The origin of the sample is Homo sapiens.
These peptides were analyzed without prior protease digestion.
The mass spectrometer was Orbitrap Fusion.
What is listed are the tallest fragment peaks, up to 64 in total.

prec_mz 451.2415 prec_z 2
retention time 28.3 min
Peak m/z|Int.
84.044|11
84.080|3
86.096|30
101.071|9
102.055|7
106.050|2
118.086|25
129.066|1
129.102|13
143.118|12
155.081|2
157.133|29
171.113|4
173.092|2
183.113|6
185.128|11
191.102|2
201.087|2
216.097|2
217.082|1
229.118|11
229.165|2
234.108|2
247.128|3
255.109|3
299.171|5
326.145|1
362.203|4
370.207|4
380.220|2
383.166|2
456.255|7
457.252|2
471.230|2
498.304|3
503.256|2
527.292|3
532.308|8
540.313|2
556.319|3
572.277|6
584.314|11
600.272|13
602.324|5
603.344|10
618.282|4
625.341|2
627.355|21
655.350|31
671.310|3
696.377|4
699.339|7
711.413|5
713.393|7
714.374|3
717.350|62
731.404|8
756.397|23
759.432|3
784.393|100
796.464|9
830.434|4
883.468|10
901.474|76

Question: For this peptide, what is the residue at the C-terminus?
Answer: Residue: valine (V).

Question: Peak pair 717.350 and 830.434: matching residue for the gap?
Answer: The interval measures 113.084 and matches leucine or isoleucine (L/I), residue mass 113.084.

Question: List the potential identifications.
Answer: AIDRAGAEV (confidence 99%)

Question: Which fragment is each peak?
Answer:
y1	118.086
y2	247.128
y6	602.324
y7	717.350
y8	830.434
b2	185.128
b4	456.255
b5	527.292
b6	584.314
b7	655.350
b8	784.393
y2-H2O	229.118
y7-H2O	699.339
a2	157.133
a6	556.319
a7	627.355
a8	756.397
prec	901.474
int. AG-CO	101.071
int. AG	129.066
int. AE-CO	173.092
int. AE	201.087
imm E-H2O	84.044
imm L/I	86.096
imm E	102.055